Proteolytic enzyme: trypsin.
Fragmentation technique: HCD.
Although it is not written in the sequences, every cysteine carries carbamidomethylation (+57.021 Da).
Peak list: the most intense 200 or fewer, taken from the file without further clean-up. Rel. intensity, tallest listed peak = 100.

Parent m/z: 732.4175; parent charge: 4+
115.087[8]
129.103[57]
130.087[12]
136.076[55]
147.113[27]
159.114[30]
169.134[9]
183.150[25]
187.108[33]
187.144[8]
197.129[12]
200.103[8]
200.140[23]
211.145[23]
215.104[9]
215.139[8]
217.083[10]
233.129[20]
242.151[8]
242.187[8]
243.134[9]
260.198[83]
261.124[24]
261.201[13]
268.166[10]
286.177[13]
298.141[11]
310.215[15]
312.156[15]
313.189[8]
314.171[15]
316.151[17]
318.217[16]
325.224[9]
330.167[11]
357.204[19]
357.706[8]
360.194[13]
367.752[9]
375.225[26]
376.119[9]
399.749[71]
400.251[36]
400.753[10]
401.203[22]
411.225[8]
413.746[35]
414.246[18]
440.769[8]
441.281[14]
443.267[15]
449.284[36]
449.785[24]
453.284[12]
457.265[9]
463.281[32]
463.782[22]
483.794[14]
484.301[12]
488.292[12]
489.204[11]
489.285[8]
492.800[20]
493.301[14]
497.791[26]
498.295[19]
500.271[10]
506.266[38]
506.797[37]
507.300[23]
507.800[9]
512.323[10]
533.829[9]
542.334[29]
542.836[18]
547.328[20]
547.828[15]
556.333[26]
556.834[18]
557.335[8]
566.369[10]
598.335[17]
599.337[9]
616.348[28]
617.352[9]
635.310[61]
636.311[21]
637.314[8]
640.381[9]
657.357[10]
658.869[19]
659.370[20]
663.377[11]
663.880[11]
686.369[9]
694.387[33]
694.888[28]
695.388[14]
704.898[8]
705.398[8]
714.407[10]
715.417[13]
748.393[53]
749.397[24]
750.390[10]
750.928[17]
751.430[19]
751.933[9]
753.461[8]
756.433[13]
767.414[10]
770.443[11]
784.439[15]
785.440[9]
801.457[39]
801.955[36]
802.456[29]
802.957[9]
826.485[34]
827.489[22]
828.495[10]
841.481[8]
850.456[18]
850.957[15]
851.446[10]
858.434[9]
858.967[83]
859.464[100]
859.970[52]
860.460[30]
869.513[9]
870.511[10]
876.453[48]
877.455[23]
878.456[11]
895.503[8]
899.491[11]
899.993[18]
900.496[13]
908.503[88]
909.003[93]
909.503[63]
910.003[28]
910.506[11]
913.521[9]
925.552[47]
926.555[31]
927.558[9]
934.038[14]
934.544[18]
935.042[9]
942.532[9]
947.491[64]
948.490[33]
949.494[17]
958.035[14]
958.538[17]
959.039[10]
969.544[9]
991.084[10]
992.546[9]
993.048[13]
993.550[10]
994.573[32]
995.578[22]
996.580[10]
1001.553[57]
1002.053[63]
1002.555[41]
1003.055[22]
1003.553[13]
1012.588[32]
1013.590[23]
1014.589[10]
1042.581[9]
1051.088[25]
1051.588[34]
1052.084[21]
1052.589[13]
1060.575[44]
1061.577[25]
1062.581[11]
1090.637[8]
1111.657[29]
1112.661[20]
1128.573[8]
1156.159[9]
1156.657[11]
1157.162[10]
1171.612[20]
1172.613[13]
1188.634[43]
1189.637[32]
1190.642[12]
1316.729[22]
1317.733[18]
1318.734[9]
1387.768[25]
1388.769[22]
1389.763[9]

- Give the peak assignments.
  147.113 = y1+; 260.198 = y2+; 375.225 = y3+; 506.266 = y4+; 635.310 = y5+; 748.393 = y6+; 876.453 = y7+; 947.491 = y8+; 1060.575 = y9+; 1188.634 = y10+; 1316.729 = y11+; 658.869 = y11++; 1387.768 = y12+; 694.387 = y12++; 750.928 = y13++; 801.457 = y14++; 858.967 = y15++; 908.503 = y16++; 958.035 = y17++; 1001.553 = y18++; 1051.088 = y19++; 1156.159 = y21++; 261.124 = b2+; 360.194 = b3+; 488.292 = b4+; 616.348 = b5+; 357.204 = b6++; 826.485 = b7+; 413.746 = b7++; 925.552 = b8+; 463.281 = b8++; 1012.588 = b9+; 506.797 = b9++; 1111.657 = b10+; 556.333 = b10++; 663.377 = b12++; 770.443 = b14++; 934.038 = b17++; 129.103 = y1-H2O+; 130.087 = y1-NH3+; 242.187 = y2-H2O+; 858.434 = y7-H2O+; 1171.612 = y10-NH3+; 850.456 = y15-NH3++; 899.491 = y16-H2O++; 899.993 = y16-NH3++; 992.546 = y18-H2O++; 993.048 = y18-NH3++; 1042.581 = y19-NH3++; 598.335 = b5-H2O+; 994.573 = b9-H2O+; 497.791 = b9-H2O++; 547.328 = b10-H2O++; 704.898 = b13-H2O++; 233.129 = a2+; 159.114 = int VS-CO; 169.134 = int PV-CO; 183.150 = int PL-CO; 187.108 = int VS; 187.144 = int TI-CO; 197.129 = int PV; 200.103 = int AQ; 200.140 = int AK; 211.145 = int PL; 215.104 = int VD; 215.139 = int TI; 217.083 = int DT; 242.151 = int QL; 243.134 = int IE; 268.166 = int VSV-H2O; 286.177 = int VSV; 298.141 = int VDT-H2O; 310.215 = int PLV; 312.156 = int DTI-H2O; 313.189 = int QLA; 314.171 = int VVD; 316.151 = int VDT; 325.224 = int PVK; 330.167 = int DTI; 376.119 = int EMD; 401.203 = int SVVD; 441.281 = int IAKQ; 453.284 = int PVKQ; 489.204 = int IEMD; 136.076 = immonium Y; 261.201 = y2+ isotope; 357.706 = b6++ isotope; 414.246 = b7++ isotope; 463.782 = b8++ isotope; 498.295 = b9-H2O++ isotope; 507.300 = b9++ isotope; 507.800 = b9++ 2nd isotope; 547.828 = b10-H2O++ isotope; 556.834 = b10++ isotope; 557.335 = b10++ 2nd isotope; 599.337 = b5-H2O+ isotope; 617.352 = b5+ isotope; 636.311 = y5+ isotope; 637.314 = y5+ 2nd isotope; 659.370 = y11++ isotope; 663.880 = b12++ isotope; 694.888 = y12++ isotope; 695.388 = y12++ 2nd isotope; 705.398 = b13-H2O++ isotope; 749.397 = y6+ isotope; 751.430 = y13++ isotope; 751.933 = y13++ 2nd isotope; 801.955 = y14++ isotope; 802.456 = y14++ 2nd isotope; 802.957 = y14++ 3rd isotope; 827.489 = b7+ isotope; 828.495 = b7+ 2nd isotope; 850.957 = y15-NH3++ isotope; 859.464 = y15++ isotope; 859.970 = y15++ 2nd isotope; 877.455 = y7+ isotope; 878.456 = y7+ 2nd isotope; 900.496 = y16-NH3++ isotope; 909.003 = y16++ isotope; 909.503 = y16++ 2nd isotope; 910.003 = y16++ 3rd isotope; 926.555 = b8+ isotope; 927.558 = b8+ 2nd isotope; 934.544 = b17++ isotope; 935.042 = b17++ 2nd isotope; 948.490 = y8+ isotope; 949.494 = y8+ 2nd isotope; 958.538 = y17++ isotope; 959.039 = y17++ 2nd isotope; 993.550 = y18-NH3++ isotope; 995.578 = b9-H2O+ isotope; 996.580 = b9-H2O+ 2nd isotope; 1002.053 = y18++ isotope; 1002.555 = y18++ 2nd isotope; 1003.055 = y18++ 3rd isotope; 1013.590 = b9+ isotope; 1014.589 = b9+ 2nd isotope; 1051.588 = y19++ isotope; 1052.084 = y19++ 2nd isotope; 1052.589 = y19++ 3rd isotope; 1061.577 = y9+ isotope; 1062.581 = y9+ 2nd isotope; 1112.661 = b10+ isotope; 1156.657 = y21++ isotope; 1157.162 = y21++ 2nd isotope; 1172.613 = y10-NH3+ isotope; 1189.637 = y10+ isotope; 1190.642 = y10+ 2nd isotope; 1317.733 = y11+ isotope; 1318.734 = y11+ 2nd isotope; 1388.769 = y12+ isotope; 1389.763 = y12+ 2nd isotope

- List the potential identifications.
  YPVKQPLVSVVDTIAKQLAQIEMDLK (high, 99%)